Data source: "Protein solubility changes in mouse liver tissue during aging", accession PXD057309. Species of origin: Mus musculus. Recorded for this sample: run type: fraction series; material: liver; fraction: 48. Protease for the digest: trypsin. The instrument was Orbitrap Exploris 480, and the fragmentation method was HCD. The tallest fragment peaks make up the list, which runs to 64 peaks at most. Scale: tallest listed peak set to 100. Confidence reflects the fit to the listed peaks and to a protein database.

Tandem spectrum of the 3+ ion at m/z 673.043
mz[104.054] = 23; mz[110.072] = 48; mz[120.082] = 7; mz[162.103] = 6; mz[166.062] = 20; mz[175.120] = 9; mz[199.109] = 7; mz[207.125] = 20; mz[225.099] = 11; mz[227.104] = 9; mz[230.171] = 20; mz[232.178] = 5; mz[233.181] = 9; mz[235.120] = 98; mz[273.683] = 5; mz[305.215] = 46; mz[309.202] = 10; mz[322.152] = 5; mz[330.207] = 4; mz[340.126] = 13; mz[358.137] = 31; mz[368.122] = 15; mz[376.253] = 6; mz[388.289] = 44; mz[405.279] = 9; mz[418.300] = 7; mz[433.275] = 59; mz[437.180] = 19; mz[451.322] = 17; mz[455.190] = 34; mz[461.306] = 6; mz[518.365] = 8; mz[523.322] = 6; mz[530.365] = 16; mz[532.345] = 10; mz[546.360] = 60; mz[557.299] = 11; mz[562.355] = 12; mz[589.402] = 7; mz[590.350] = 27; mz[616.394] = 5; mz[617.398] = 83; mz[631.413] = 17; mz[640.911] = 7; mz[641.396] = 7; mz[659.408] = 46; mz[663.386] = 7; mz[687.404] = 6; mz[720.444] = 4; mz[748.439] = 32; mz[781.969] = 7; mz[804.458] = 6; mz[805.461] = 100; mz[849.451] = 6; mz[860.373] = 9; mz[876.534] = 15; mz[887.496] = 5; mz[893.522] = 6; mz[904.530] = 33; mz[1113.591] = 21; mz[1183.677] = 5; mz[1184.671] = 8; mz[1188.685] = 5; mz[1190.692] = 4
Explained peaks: 358.137 -> y3; 455.190 -> y4; 887.496 -> y5; 1113.591 -> y7; 557.299 -> y7(2+); 433.275 -> b1; 546.360 -> b2; 617.398 -> b3; 748.439 -> b4; 805.461 -> b5; 904.530 -> b6; 781.969 -> b9(2+); 340.126 -> y3-H2O; 437.180 -> y4-H2O; 405.279 -> a1; 518.365 -> a2; 589.402 -> a3; 720.444 -> a4; 876.534 -> a6; 199.109 -> int. PE-CO; 207.125 -> int. PH-CO; 225.099 -> int. HS; 227.104 -> int. PE; 235.120 -> int. PH; 322.152 -> int. PHS; 530.365 -> int. K[TMTpro]P; 562.355 -> int. EK[TMTpro]; 641.396 -> int. PEK[TMTpro]-H2O; 659.408 -> int. PEK[TMTpro]; 893.522 -> int. PEK[TMTpro]PH; 104.054 -> Imm-M; 110.072 -> Imm-H; 305.215 -> intact tag
Candidate sequences: {"[TMTpro]-QLAMGVPEK[TMTpro]PHSD": "99%"}
Theoretical neutral mass: 2016.0959 Da
Bonds covered: 9 of 12
Protein match: Insulin-induced gene 1 protein (Insig1, Q8BGI3)
Protein positions: 247-259
Species: Mus musculus
Neutral mass: 2016.107 Da